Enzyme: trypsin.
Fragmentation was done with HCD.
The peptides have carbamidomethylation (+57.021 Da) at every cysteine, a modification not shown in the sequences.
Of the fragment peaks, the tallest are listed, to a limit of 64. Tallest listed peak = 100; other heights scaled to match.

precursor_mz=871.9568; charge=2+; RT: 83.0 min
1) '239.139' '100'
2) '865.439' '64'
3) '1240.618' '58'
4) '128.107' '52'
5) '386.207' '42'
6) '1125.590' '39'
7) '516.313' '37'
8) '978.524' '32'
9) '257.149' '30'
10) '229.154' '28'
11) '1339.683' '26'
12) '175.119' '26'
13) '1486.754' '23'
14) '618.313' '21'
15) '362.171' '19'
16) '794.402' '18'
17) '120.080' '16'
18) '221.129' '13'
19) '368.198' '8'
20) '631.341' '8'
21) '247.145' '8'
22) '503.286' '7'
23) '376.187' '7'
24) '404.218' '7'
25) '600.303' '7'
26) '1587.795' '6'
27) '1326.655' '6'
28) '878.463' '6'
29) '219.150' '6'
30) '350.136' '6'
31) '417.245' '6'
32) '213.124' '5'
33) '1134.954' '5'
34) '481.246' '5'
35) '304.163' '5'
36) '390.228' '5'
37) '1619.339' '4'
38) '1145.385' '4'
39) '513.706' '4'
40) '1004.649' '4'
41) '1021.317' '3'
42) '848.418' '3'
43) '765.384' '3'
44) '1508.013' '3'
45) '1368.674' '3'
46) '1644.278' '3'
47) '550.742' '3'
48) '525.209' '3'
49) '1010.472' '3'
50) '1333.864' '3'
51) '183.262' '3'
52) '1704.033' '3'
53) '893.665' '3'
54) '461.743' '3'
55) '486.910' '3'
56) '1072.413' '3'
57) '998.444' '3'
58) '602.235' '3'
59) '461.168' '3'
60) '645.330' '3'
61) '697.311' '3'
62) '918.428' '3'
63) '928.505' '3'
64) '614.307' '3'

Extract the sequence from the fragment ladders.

Charge 2+ and m/z 871.9568 put the neutral mass of the precursor at 1741.899 Da.

We read the y series from the C-terminus, starting from water plus a proton (19.018):
y1 175.119: +156.101 = R
y2 304.163: +129.044 = E
y3 417.245: +113.082 = L/I
y4 516.313: +99.068 = V
y5 631.341: +115.028 = D
y6 794.402: +163.061 = Y
y7 865.439: +71.037 = A
y8 978.524: +113.085 = L/I
y9 1125.590: +147.066 = F
y10 1240.618: +115.028 = D
y11 1339.683: +99.065 = V
y12 1486.754: +147.071 = F
y13 1587.795: +101.041 = T
Last y ion to whole peptide (MH+): 155.11 = L/I with the terminal +42.01

b ladder from the N-terminus, baseline proton = 1.007:
b2 257.149: +256.142 = a gap that fits K + Q (order open)
b3 404.218: +147.069 = F
b4 503.286: +99.068 = V
b5 618.313: +115.027 = D
b6 765.384: +147.071 = F
b7 878.463: +113.079 = L/I
b 1326.655: +448.192 = an unassigned stretch
Whole peptide (MH+, less water) minus the last b ion: 398.24 = an unassigned stretch

Record: peptide (ac)-ITFVDFIAYDVLER, matched; mass 1741.893 Da, calculated. Caveat: nothing in these steps tells L from I.

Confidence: 0.99
Peak assignments: y1+ = 175.12, y2+ = 304.16, y3+ = 417.25, y4+ = 516.31, y5+ = 631.34, y6+ = 794.40, y7+ = 865.44, y8+ = 978.52, y9+ = 1125.59, y10+ = 1240.62, y11+ = 1339.68, y12+ = 1486.75, y13+ = 1587.80, b2+ = 257.15, b3+ = 404.22, b4+ = 503.29, b5+ = 618.31, b6+ = 765.38, b7+ = 878.46, b11+ = 1326.66, y7-NH3+ = 848.42, b2-H2O+ = 239.14, b3-H2O+ = 386.21, b5-H2O+ = 600.30, a1+ = 128.11, a2+ = 229.15, FV-CO internal = 219.15, FV internal = 247.15, AYD internal = 350.14, FVD internal = 362.17, DFI internal = 376.19, Imm-F = 120.08